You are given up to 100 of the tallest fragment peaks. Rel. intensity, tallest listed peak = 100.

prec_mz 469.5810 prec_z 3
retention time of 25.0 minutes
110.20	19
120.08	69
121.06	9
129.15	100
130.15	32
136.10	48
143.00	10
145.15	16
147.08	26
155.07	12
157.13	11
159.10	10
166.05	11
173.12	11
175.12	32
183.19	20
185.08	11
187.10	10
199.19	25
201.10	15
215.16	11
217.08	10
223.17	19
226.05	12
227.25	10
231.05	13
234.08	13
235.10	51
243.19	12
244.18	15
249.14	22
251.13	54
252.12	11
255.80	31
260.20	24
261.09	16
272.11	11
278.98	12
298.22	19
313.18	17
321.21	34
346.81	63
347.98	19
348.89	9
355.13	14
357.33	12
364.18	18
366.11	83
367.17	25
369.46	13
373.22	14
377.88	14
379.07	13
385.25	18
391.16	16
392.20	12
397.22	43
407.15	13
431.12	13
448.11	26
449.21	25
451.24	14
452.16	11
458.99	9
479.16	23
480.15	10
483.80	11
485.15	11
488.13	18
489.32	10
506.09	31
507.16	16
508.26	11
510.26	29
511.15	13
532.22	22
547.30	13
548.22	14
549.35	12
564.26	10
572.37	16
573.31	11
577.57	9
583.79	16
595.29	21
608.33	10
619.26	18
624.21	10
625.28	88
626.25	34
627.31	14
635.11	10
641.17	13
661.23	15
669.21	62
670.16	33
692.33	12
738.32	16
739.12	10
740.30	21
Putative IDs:
1. N(deam)FKDYIDLHIK 98%
Molecular formula: C66H99N15O19
Theoretical neutral mass: 1405.7242 Da
Cleavages seen: 8 of 10
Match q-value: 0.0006
Protein's organism: Drosophila melanogaster
Precursor neutral mass: 1405.721 Da
Residues whose order the peaks leave open: N1-K3
Ions assigned: imm(F) at 120.08, imm(Y) at 136.10, y1 at 147.08, a2 at 235.10, y4++ at 255.80, y2 at 260.20, y5++ at 313.18, b3 at 391.16, y3 at 397.22, y7++ at 451.24, b4-H2O at 488.13, b4 or b8++ at 506.09, y4 at 510.26, y4 M+1 at 511.15, y5 at 625.28, y5 M+1 at 626.25, b5 at 669.21, b5 M+1 at 670.16, y6 at 738.32

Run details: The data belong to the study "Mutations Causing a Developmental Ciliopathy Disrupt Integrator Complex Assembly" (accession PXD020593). The study's record names Drosophila melanogaster and Homo sapiens. Enzymatic digestion was performed using trypsin. For these measurements the instrument was Orbitrap Fusion. Fragments were measured at unit resolution, so match them within 0.5 m/z.